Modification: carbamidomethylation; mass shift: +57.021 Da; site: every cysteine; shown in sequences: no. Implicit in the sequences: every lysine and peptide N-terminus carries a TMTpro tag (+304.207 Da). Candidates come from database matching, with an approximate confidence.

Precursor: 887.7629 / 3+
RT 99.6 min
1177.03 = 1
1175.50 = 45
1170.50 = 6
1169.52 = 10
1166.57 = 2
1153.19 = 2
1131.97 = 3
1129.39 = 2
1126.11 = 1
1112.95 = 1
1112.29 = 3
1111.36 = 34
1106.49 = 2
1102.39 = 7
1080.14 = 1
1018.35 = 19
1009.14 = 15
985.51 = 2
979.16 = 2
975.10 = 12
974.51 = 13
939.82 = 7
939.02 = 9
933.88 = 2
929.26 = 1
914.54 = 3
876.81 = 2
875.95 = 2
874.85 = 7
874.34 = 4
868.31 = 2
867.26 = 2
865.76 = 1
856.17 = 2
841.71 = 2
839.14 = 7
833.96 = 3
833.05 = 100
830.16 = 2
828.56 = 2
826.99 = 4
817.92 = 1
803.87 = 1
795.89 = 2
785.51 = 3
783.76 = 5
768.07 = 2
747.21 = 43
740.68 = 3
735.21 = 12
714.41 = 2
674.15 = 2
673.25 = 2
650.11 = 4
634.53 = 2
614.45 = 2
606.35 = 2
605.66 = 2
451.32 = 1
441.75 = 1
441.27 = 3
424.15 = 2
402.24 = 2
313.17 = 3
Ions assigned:
* 313.17 = y2
* 424.15 = y3-NH3
* 441.27 = y3
* 634.53 = b9²⁺
* 740.68 = b4
* 747.21 = b11²⁺
* 785.51 = y6
* 839.14 = b13²⁺
* 914.54 = y7
* 939.02 = b15²⁺
* 974.51 = b16²⁺
* 1009.14 = b17-H2O²⁺
* 1018.35 = b17²⁺
* 1111.36 = b18²⁺
* 1169.52 = y10
* 1170.50 = y10+i
* 1175.50 = b19²⁺
ID: VQHAPPEM(ox)GPQPSAEASWQFF [0.85]; VQHAPP(ox)EMGPQPSAEASWQFF [0.05]; VQHAP(ox)PEMGPQPSAEASWQFF [0.05]
PTMs: oxidation on M8; Elemental formula: C115[13C]7H174N28[15N]2O35S; Theoretical neutral mass: 2660.2654 Da; Mass error: +0.5 ppm; Share of listed intensity explained: 49%; Cleavages seen: 10 of 20; Protein's organism: Mus musculus; Residues whose order the peaks leave open: V1-A4, P5-G9, P10-Q11, P12-S13

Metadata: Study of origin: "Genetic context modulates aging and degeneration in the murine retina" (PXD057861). The material is from Mus musculus. Recorded for this sample: material: retina; mixed conditions: nine mouse strains at 4, 12 and 18 months, both sexes, plus pooled carrier channel. Cleaved with trypsin. Data were collected with CID fragmentation on Orbitrap Eclipse. The fragment scans are low resolution (about ±0.5 m/z).